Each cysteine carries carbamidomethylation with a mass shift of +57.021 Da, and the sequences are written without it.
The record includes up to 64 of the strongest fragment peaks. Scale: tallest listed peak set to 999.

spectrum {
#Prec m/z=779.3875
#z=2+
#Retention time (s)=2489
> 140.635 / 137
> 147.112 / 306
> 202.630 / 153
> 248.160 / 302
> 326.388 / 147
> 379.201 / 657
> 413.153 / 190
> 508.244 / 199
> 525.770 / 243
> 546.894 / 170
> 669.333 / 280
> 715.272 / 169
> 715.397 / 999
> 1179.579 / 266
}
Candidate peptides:
1) GRAPTGEPAAAAEMTK (probable)
Molecular formula: C64H108N20O23S | Protein: 5-methyltetrahydropteroyltriglutamate--homocysteine methyltransferase (metE, Q8X8L5) | Observed mass: 1556.760 Da
Identified fragments: 147.112 y1; 248.160 y2; 379.201 y3; 508.244 y4; 669.333 b7; 525.770 b12 2+; 1179.579 b13

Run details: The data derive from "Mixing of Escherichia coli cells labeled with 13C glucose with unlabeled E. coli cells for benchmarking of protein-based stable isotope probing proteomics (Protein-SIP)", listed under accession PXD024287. The specimen is from Escherichia coli. Benchmark for protein-based stable isotope probing (Protein-SIP) algorithms. Escherichia coli was grown to near-complete labeling on M9 glucose in which 1% or 10% of the glucose was single-carbon (13C2) or fully labeled (13C1-6) 13C glucose, in triplicate cultures. Labeled cells were then mixed with unlabeled cells at fixed ratios (50% to 99% unlabeled) to test quantification of partial labeling. Protease: trypsin. These are HCD spectra acquired on Q Exactive Plus.